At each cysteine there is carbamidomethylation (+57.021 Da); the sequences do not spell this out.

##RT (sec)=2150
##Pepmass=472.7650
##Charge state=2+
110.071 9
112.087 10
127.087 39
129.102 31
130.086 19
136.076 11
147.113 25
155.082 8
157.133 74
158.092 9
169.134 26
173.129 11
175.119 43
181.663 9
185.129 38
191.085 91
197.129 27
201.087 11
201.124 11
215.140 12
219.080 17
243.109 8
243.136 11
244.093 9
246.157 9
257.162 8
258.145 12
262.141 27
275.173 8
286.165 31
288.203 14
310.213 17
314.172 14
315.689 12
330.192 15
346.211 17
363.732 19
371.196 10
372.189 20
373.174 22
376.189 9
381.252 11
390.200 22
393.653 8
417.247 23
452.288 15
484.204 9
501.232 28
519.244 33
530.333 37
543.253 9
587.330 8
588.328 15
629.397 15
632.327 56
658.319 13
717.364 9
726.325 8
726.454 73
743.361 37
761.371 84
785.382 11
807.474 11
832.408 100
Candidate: M(+15.99)APVLAAQK (0.99)
Elemental formula: C41H73N11O12S
Error: -0.7 ppm
Share of listed intensity explained: 31%
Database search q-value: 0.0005
Protein's organism: Mycobacterium tuberculosis
Residues the ladder does not order: M1-A2
Peaks accounted for: 191.085: a2; 726.454: y7; 530.333: y5; 129.102: y1-H2O; 147.113: y1; 417.247: y4; 130.086: y1-NH3; 363.732: y7(2+); 310.213: int. PVL; 219.080: b2; 346.211: y3; 452.288: int. PVLAA; 629.397: y6; 258.145: y2-NH3; 381.252: int. APVL; 275.173: y2; 257.162: y2-H2O; 155.082: b2-CH4SO

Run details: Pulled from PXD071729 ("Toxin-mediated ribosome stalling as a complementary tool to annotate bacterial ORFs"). Origin (species): Mycobacterium tuberculosis H37Rv. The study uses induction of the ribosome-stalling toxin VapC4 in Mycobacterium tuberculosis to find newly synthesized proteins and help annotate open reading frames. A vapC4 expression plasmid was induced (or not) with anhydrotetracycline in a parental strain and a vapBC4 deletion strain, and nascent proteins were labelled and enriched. Cleaved with trypsin. Instrument | Orbitrap Eclipse.